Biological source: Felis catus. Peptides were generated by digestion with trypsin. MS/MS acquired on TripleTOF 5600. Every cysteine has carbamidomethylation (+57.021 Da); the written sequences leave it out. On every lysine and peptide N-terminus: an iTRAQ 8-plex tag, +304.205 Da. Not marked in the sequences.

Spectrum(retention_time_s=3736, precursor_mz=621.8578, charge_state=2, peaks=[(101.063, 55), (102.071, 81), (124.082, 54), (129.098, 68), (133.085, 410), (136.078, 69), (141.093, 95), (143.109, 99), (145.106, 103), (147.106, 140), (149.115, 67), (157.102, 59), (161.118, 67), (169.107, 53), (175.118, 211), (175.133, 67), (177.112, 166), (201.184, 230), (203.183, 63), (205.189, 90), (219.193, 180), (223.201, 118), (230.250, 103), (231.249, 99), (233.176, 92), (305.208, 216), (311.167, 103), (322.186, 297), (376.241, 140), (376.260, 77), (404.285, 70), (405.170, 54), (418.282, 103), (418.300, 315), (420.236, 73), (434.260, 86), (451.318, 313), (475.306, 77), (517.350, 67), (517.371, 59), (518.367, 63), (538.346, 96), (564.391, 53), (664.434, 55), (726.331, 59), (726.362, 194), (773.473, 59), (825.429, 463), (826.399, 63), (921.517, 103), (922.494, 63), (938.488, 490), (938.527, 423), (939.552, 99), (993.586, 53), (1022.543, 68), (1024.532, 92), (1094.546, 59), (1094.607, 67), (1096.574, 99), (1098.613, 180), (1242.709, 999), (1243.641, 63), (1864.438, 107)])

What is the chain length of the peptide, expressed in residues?
The peptide is 7 residues long.

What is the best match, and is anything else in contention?
IVFQEFR
Confidence: 0.95
Next best: -

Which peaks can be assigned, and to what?
175.12	y1
322.19	y2
418.30	b1
517.37	b2
664.43	b3
726.36	y5
825.43	y6
921.52	b5

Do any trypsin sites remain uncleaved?
It has none.

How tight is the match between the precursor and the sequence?
Since the calculated m/z is 621.8610, the error works out to -5.2 ppm.

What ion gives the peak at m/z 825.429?
What appears at m/z 825.429 is y6, namely the last 6 residues (VFQEFR), charge 1+.

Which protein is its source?
Myosin heavy chain 10 (MYH10, A0ABI7Z1Y0), residues 740 to 746; the same sequence is also encoded elsewhere (other genes: 1).